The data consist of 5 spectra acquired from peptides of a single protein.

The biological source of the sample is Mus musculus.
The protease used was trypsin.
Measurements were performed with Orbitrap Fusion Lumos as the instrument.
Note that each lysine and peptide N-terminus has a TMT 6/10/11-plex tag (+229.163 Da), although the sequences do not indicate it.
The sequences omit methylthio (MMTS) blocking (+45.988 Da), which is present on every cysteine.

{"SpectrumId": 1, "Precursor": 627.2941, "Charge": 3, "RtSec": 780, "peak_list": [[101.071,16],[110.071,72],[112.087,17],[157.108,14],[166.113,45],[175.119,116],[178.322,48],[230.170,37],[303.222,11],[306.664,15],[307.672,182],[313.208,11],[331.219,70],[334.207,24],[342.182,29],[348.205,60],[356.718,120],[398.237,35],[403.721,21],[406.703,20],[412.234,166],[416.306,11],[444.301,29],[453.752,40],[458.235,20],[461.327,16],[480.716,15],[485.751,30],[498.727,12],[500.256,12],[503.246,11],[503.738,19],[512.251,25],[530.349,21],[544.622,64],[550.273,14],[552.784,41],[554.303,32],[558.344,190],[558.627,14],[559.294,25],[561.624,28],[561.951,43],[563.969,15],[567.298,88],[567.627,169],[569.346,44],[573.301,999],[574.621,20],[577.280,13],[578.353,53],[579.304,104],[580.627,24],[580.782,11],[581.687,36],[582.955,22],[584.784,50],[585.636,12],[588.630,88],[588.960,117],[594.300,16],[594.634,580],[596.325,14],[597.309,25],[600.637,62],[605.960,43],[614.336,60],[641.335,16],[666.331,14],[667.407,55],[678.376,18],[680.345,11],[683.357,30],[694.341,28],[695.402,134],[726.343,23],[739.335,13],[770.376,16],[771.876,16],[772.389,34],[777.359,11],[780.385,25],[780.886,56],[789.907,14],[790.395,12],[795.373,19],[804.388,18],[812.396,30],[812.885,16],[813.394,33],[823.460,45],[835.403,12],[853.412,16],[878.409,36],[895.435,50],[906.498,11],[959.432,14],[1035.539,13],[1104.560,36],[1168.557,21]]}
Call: TINHQM(+15.99)ES(+79.97)PGERR (0.99)
Explained peaks:
ion	m/z
y(1) +R	175.119
y(2)++ +R	166.113
y(5) +PGE	614.336
y(5)++	307.672
b(1) +T	331.219
b(2) +I	444.301
b(3) +N	558.344
b(4) +H	695.402
b(4)++	348.205
b(5) +Q	823.460
b(5)++	412.234
b(6)++ +M(+15.99)	485.751
b(7)++ +E	550.273
y(1)-H2O	157.108
y(2)-H2O	313.208
y(4)-NH3	500.256
y(5)-H2O	596.325
y(5)-NH3	597.309
y(6)-H3PO4	683.357
y(6)-H3PO4++	342.182
y(7)-H3PO4	812.396
y(7)-H3PO4++	406.703
y(8)-H3PO4	959.432
b(4)-NH3	678.376
b(5)-NH3++	403.721
b(6)-CH4SO	906.498
b(7)-CH4SO	1035.539
b(8)-H3PO4	1168.557
b(8)-H3PO4++	584.784
b(11)-H3PO4++	726.343
b(12)-H3PO4++	804.388
a(1)	303.222
a(2)	416.306
a(3)	530.349
a(4)	667.407
precursor-H3PO4+++	594.634
precursor-CH4SO+++	605.960
immonium Q	101.071
immonium H	110.071
immonium R-NH3	112.087
cleaved tag	230.170

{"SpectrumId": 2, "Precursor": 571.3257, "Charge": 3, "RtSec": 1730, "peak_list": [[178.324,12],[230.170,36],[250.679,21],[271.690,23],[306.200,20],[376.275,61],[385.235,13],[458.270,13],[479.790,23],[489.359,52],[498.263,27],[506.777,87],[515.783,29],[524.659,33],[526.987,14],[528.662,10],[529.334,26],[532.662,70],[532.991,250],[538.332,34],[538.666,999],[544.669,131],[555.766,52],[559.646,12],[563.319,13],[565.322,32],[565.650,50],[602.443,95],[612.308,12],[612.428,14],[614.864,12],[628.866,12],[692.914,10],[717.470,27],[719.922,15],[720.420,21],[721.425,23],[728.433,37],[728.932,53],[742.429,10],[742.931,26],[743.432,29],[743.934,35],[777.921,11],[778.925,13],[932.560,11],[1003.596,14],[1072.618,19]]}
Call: RRS(+79.97)ASQDLIK (0.98)
Explained peaks:
ion	m/z
y(1) +K	376.275
y(2) +I	489.359
y(3) +L	602.443
y(4) +D	717.470
y(6) +SQ	932.560
y(7) +A	1003.596
b(2)++ +RR	271.690
b(7)++	555.766
b(8)++ +L	612.308
y(6)-NH3++	458.270
y(8)-H3PO4	1072.618
y(9)-H3PO4++	614.864
b(3)-H3PO4++	306.200
b(5)-H3PO4++	385.235
b(7)-H3PO4++	506.777
b(8)-H3PO4++	563.319
precursor-H3PO4+++	538.666
precursor-H2O+++	565.322
precursor-NH3+++	565.650
cleaved tag	230.170

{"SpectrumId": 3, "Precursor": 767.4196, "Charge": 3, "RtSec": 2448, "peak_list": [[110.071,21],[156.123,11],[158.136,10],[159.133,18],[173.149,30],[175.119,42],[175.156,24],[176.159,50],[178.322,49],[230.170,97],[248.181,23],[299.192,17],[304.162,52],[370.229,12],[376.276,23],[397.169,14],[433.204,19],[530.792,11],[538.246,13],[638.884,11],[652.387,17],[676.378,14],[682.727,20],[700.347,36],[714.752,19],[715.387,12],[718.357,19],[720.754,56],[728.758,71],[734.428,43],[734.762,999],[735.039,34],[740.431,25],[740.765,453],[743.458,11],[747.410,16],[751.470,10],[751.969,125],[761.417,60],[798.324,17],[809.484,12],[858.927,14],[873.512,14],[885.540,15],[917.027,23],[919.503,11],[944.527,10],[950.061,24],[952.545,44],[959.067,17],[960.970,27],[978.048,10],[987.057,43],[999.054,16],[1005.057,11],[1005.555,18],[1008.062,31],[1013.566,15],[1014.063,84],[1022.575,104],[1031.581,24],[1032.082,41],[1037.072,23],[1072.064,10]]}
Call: S(+79.97)ASQDLIKKEEER (0.99)
Explained peaks:
ion	m/z
y(1) +R	175.119
y(2) +E	304.162
y(3) +E	433.204
y(5) +KE	919.503
y(6)++ +K	638.884
y(8)++ +LI	751.969
y(9)++ +D	809.484
y(10)++ +Q	873.512
y(11)++ +S	917.027
y(12)++ +A	952.545
b(1) +S(+79.97)	397.169
b(5)	798.324
b(11)++	999.054
y(8)-NH3++	743.458
b(2)-H3PO4	370.229
b(5)-H3PO4	700.347
b(10)-H3PO4++	885.540
b(11)-H3PO4++	950.061
precursor-H3PO4+++	734.762
precursor-H2O+++	761.417
cleaved tag	230.170

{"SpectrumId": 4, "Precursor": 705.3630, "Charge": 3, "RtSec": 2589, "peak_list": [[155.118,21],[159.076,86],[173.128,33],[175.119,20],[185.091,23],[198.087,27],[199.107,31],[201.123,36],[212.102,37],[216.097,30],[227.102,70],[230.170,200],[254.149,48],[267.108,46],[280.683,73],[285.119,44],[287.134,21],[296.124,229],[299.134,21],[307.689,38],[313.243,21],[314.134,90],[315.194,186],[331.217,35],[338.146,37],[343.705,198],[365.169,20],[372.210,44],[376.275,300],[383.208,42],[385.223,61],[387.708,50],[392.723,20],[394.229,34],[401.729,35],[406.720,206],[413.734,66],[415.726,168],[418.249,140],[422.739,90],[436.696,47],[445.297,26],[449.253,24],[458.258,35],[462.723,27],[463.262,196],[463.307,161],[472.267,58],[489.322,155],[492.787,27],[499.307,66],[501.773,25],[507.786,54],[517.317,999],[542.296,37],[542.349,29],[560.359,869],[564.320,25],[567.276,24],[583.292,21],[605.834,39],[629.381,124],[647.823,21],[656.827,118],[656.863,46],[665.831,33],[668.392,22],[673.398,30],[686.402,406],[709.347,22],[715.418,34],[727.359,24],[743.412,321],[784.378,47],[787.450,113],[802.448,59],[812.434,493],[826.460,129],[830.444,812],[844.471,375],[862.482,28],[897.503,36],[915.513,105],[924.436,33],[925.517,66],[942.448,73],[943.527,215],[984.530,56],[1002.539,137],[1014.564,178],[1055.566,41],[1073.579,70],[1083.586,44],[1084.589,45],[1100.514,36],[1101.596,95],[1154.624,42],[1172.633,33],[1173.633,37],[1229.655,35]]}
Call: TSVPESIASAGTGS(+79.97)PSK (0.99)
Explained peaks:
ion	m/z
y(1) +K	376.275
y(2) +S	463.307
y(3) +P	560.359
y(3)++	280.683
y(4) +S(+79.97)	727.359
y(5) +G	784.378
y(7) +GT	942.448
y(9) +SA	1100.514
b(1) +T	331.217
b(2) +S	418.249
b(3) +V	517.317
b(5) +PE	743.412
b(6) +S	830.444
b(7) +I	943.527
b(8) +A	1014.564
b(9) +S	1101.596
b(10) +A	1172.633
b(11) +G	1229.655
y(2)-H2O	445.297
y(3)-H2O	542.349
y(4)-H3PO4	629.381
y(4)-H2O	709.347
y(4)-H3PO4++	315.194
y(5)-H3PO4	686.402
y(5)-H3PO4++	343.705
y(6)-H3PO4	787.450
y(6)-H3PO4++	394.229
y(7)-H3PO4	844.471
y(7)-H2O	924.436
y(7)-H3PO4++	422.739
y(7)-H2O++	462.723
y(8)-H3PO4	915.513
y(8)-H3PO4++	458.258
y(9)-H3PO4	1002.539
y(9)-H3PO4++	501.773
y(10)-H3PO4	1073.579
b(3)-H2O	499.307
b(6)-H2O	812.434
b(7)-H2O	925.517
b(9)-H2O	1083.586
b(10)-H2O	1154.624
a(3)	489.322
a(5)	715.418
a(6)	802.448
internal AS	159.076
internal SI-CO	173.128
internal PS	185.091
internal SAG-H2O	198.087
internal PE-CO	199.107
internal SI	201.123
internal SAG	216.097
internal PE	227.102
internal ASAG	287.134
internal PES-H2O	296.124
internal PES	314.134
cleaved tag	230.170
b(9)-H2O isotope	1084.589
b(10) isotope	1173.633

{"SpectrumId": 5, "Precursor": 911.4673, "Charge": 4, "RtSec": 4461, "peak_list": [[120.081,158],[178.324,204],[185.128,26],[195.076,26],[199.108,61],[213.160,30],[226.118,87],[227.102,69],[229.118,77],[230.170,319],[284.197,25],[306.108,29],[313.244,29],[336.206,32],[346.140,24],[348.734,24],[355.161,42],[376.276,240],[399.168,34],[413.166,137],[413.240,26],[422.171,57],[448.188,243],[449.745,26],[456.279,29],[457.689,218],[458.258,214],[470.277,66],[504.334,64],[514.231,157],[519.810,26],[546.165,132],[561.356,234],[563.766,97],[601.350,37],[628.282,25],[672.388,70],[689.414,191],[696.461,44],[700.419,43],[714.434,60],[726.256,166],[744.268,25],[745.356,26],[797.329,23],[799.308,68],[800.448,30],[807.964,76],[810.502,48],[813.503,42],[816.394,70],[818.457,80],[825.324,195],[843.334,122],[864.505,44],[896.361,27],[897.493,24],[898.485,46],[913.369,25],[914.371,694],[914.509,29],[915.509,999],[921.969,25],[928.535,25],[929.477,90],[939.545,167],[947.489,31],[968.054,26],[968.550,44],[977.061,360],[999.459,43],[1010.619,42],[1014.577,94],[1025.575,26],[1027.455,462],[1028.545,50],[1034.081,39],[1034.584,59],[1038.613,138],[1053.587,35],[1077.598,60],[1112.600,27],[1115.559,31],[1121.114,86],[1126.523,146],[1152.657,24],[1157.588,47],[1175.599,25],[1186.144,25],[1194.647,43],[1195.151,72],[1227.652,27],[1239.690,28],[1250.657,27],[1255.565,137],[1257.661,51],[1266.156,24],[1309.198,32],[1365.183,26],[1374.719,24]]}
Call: CS(+79.97)PTVALVEFSSNPQLKNEVPEQGQK (0.99)
Explained peaks:
ion	m/z
y(1) +K	376.276
y(2) +Q	504.334
y(3) +G	561.356
y(4) +Q	689.414
y(5) +E	818.457
y(6) +P	915.509
y(6)++	458.258
y(7) +V	1014.577
y(9) +NE	1257.661
y(10)++ +K	807.964
y(11)++ +L	864.505
y(12)++ +Q	928.535
y(13)++ +P	977.061
y(14)++ +N	1034.081
y(15)++ +S	1077.598
y(16)++ +S	1121.114
y(17)++ +F	1194.647
b(2) +CS(+79.97)	546.165
b(4) +PT	744.268
b(5) +V	843.334
b(6) +A	914.371
b(7) +L	1027.455
b(8) +V	1126.523
b(9) +E	1255.565
y(4)-NH3	672.388
y(5)-H2O	800.448
y(6)-H2O	897.493
y(6)-NH3	898.485
y(6)-NH3++	449.745
y(13)-H2O++	968.054
y(13)-NH3++	968.550
y(14)-NH3++	1025.575
y(16)-NH3++	1112.600
y(17)-NH3++	1186.144
y(18)-NH3++	1250.657
b(2)-H3PO4	448.188
b(4)-H2O	726.256
b(5)-H3PO4	745.356
b(5)-H2O	825.324
b(6)-H3PO4	816.394
b(6)-H2O	896.361
b(7)-H3PO4	929.477
b(8)-H3PO4	1028.545
b(9)-H3PO4	1157.588
b(19)-H3PO4++	1266.156
a(7)	999.459
internal AL	185.128
internal PT	199.108
internal LV	213.160
internal PQ	226.118
internal PE	227.102
internal VE	229.118
internal VAL	284.197
internal PEQ	355.161
internal ALVE	413.240
internal KNE	601.350
internal PQLK	696.461
internal KNEV	700.419
internal LKNE	714.434
internal PQLKN	810.502
internal PQLKNE	939.545
immonium F	120.081
cleaved tag	230.170
y(14)++ isotope	1034.584
y(17)++ isotope	1195.151

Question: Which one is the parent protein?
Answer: LIM and calponin homology domains-containing protein 1 (Limch1, Q3UH68).

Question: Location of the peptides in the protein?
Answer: RRSASQDLIK (375-384), SASQDLIKKEEER (377-389), TSVPESIASAGTGSPSK (510-526), CSPTVALVEFSSNPQLKNEVPEQGQK (671-696), TINHQMESPGERR (966-978).

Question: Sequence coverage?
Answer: Of 1057 residues, they cover 71 (7%).